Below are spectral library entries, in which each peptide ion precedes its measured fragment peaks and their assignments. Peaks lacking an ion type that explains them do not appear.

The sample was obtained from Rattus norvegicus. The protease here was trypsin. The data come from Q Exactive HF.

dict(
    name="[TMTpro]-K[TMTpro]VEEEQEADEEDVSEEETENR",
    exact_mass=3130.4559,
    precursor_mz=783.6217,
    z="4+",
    mass=[175.119,217.082,241.082,245.077,259.093,289.162,519.252,648.295,737.517,759.327,777.338,836.585,888.368,906.379,965.628,993.412,1092.481,1094.671,1195.718,1207.508,1223.713,1323.777,1336.551,1351.772,1452.819,1463.792,1480.815,1551.850,1648.863,1666.878,1795.921,2021.977,2039.990],
    I=[13,15,18,16,10,23,26,27,14,11,47,19,10,31,34,100,19,47,13,19,75,22,9,80,16,13,97,38,13,81,22,10,41],
    assignment=["y1","internal SE","internal EE-H2O","internal DE","internal EE","y2","y4","y5","b1","y6-H2O","y6","b2","y7-H2O","y7","b3","y8","y9","b4","a5","y10","b5","a6","y11","b6","a7","b7-NH3","b7","b8","b9-H2O","b9","b10","b12-H2O","b12"]
)
Chance of being right: 0.99

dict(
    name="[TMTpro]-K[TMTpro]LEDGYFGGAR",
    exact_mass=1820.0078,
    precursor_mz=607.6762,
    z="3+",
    mass=[120.081,175.119,305.214,727.352,842.379,971.421,1084.505,1094.670,1151.691,1314.755,1821.014],
    I=[10,21,9,100,19,10,20,12,11,17,96],
    assignment=["immonium F","y1","intact tag","y7","y8","y9","y10","b4","b5","b6","precursor"]
)
Chance of being right: 0.99

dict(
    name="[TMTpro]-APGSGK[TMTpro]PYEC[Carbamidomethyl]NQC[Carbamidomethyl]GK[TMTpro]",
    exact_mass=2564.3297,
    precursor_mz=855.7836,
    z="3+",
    mass=[305.214,348.257,376.252,451.320,508.341,668.372,731.437,796.430,910.473,1070.504,1078.688,1106.682,1199.545,1366.796,1459.662,1495.840,1769.918,2172.071],
    I=[27,29,100,14,24,32,24,14,15,24,12,47,13,9,79,13,9,16],
    assignment=["intact tag","a1","b1","y1","y2","y3","internal PGSGK[TMTpro]","y4","y5","y6","a6","b6","y7","b8","y9","b9","b11","y14-H2O"]
)
Chance of being right: 0.99

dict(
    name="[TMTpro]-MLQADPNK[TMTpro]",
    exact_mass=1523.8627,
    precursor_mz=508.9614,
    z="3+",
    mass=[184.108,185.092,212.103,213.087,242.150,305.214,315.130,408.260,436.255,451.320,521.344,548.336,549.339,565.363,645.389,649.403,662.416,677.398,731.408,748.435,777.442,846.434,848.479,863.461],
    I=[4,5,8,4,4,19,2,10,90,39,8,13,81,76,14,5,100,41,3,9,4,3,2,31],
    assignment=["internal PN-CO","internal DP-CO","internal PN","internal DP","internal LQ","intact tag","internal QAD","a1","b1","y1","a2","y2-NH3","b2","y2","y3-NH3","a3","y3","b3","b4-NH3","b4","y4","b5-NH3","y5","b5"]
)
Chance of being right: 0.99